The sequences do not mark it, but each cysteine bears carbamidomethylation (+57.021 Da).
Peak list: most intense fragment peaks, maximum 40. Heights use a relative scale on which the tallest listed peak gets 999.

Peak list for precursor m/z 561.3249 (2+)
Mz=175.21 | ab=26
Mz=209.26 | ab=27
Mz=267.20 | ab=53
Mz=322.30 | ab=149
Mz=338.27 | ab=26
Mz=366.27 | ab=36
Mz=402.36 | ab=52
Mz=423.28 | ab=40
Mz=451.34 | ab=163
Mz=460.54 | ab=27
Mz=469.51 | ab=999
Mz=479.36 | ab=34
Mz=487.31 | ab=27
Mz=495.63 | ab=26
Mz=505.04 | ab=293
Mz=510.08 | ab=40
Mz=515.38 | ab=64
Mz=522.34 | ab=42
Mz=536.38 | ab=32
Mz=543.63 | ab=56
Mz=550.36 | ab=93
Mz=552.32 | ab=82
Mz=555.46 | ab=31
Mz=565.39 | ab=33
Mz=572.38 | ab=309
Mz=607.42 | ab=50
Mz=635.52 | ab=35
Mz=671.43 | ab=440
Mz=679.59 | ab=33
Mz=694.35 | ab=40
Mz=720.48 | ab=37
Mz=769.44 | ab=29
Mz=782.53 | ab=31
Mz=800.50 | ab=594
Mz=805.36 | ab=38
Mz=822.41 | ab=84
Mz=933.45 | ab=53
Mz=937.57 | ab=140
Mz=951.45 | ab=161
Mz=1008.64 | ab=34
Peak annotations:
175.21 → y1
402.36 → y4
515.38 → y5
572.38 → y6
671.43 → y7
800.50 → y8
937.57 → y9
469.51 → y9(2+)
1008.64 → y10
505.04 → y10(2+)
322.30 → b3
451.34 → b4
550.36 → b5
607.42 → b6
720.48 → b7
555.46 → y6-NH3
782.53 → y8-H2O
423.28 → a4
522.34 → a5
552.32 → precursor-H2O(2+)
Candidates: {"IAHEVGIGAVR": "99%"}
Formula: C49H84N16O14
Monoisotopic mass: 1120.6353 Da
Precursor error: -0.0 ppm
Backbone bonds with an ion: 8 of 10
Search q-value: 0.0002

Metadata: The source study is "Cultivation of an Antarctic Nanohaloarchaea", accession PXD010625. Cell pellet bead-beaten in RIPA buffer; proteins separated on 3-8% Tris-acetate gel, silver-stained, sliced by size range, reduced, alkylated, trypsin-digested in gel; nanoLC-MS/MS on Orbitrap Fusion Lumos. The sample: run type: fraction series; organism: Candidatus Nanohaloarchaeum antarcticus with Halorubrum lacusprofundi (enrichment co-culture); material: cells (whole cell protein extract); extract: SDS-PAGE gel slice, in-gel trypsin digest; fraction: gel slice 52-95 kDa. The enzyme used for digestion was trypsin. MS instrument: Orbitrap Fusion Lumos. Fragments were measured at unit resolution, so match them within 0.5 m/z.